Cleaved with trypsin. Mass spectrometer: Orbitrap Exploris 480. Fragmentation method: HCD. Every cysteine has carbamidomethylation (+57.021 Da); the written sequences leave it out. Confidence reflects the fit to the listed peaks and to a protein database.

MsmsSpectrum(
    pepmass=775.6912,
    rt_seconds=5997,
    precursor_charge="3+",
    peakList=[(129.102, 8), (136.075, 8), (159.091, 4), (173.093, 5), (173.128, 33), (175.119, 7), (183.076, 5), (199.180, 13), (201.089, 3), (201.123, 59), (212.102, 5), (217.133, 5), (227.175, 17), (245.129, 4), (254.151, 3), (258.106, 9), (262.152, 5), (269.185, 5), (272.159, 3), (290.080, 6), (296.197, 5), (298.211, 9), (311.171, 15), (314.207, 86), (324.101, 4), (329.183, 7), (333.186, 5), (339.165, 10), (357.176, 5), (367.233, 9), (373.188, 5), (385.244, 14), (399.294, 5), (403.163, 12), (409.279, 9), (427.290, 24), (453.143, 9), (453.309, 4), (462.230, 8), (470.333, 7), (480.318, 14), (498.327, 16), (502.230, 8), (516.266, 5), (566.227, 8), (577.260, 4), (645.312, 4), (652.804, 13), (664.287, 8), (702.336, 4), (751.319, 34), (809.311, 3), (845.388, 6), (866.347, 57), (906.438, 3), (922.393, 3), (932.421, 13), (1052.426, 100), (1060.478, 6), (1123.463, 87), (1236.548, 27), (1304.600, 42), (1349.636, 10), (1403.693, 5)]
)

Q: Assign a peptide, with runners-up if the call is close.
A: EAGVYCEIVPFQSAEEGFHR
How sure: 0.99

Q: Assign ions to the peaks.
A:
ion	m/z
imm Y	136.075
a2	173.093
y1	175.119
b2-H2O	183.076
b2	201.089
b3	258.106
a4	329.183
b4-H2O	339.165
b4	357.176
b5-H2O	502.230
y4	516.266
y5	645.312
y11^2+	652.804
y12^2+	702.336
b7	809.311
y7	845.388
b8	922.393
y8	932.421
y9	1060.478
y11	1304.600
Likely interfering peptide: SILLAWDSSDEASR/2 at m/z 775.37, with b2 201.123, y2 262.152, b3 314.207, y3 333.186, b4 427.290, y4 462.230, b5 498.327, y5 577.260, y6 664.287, y7 751.319, y8 866.347, y9 1052.426, y10 1123.463, y11 1236.548, y12 1349.636